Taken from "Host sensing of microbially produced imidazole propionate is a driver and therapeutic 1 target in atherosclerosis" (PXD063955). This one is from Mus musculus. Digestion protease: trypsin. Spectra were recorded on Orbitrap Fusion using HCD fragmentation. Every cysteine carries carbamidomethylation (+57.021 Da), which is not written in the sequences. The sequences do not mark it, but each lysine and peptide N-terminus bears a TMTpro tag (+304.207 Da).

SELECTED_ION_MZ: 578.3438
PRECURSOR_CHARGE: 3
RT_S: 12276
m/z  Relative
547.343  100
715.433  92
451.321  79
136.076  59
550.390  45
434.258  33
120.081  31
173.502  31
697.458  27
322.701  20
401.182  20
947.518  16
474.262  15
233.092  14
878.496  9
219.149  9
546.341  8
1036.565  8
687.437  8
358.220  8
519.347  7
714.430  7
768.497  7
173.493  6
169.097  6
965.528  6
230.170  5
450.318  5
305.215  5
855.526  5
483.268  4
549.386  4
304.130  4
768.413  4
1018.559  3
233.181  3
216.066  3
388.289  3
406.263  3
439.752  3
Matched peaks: 451.321 y1 +K, 550.390 y2 +V, 697.458 y3 +F, 768.497 y4 +A, 855.526 y5 +S, 434.258 b1 +E, 547.343 b2 +I, 715.433 b4 +PA, 878.496 b5 +Y, 965.528 b6 +S, 1036.565 b7 +A, 947.518 b6-18, 1018.559 b7-18, 406.263 a1, 519.347 a2, 687.437 a4, 169.097 PA internal, 120.081 Imm-F, 136.076 Imm-Y, 305.215 intact tag
Match: EIPAYSAFVK
Probability correct: 0.99
Monoisotopic mass: 1732.0057 Da
Precursor error: +2.3 ppm
Bond coverage: 8 of 9
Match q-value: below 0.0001
Taxon: Mus musculus
Precursor neutral mass: 1732.010 Da
Residues the ladder does not order: P3-A4